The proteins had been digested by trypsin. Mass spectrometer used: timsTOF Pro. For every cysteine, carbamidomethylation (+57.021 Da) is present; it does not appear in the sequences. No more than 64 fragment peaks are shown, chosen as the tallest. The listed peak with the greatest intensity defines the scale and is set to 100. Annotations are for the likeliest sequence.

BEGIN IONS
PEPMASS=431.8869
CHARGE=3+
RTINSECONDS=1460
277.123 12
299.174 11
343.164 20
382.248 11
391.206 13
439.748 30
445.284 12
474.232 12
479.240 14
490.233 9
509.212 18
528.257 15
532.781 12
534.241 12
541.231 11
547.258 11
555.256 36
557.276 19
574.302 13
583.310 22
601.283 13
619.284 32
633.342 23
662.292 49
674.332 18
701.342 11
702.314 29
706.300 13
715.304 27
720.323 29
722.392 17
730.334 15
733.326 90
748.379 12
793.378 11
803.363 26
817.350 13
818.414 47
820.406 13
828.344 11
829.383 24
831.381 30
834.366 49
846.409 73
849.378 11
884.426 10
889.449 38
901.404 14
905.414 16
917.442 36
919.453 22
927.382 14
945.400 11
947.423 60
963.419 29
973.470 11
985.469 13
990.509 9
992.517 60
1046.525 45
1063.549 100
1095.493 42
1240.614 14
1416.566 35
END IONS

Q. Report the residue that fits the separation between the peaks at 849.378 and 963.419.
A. The gap equals 114.041 and corresponds to asparagine (N), which has a residue mass of 114.043.

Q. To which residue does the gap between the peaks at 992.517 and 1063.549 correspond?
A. The spacing comes out at 71.032. That corresponds to alanine (A), residue mass 71.037.

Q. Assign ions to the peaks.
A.
mz,ion
445.284,y4
992.517,y8
1063.549,y9
720.323,b6
849.378,b7
963.419,b8
1046.525,y9-NH3
574.302,y10-NH3 2+
555.256,b5-H2O
702.314,b6-H2O
945.400,b8-H2O
299.174,int(NIA)

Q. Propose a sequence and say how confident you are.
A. ETADRFENIAK
Match confidence: fairly confident

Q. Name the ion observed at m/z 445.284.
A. Identity of m/z 445.284: y4 - the last 4 residues (NIAK), charge 1+.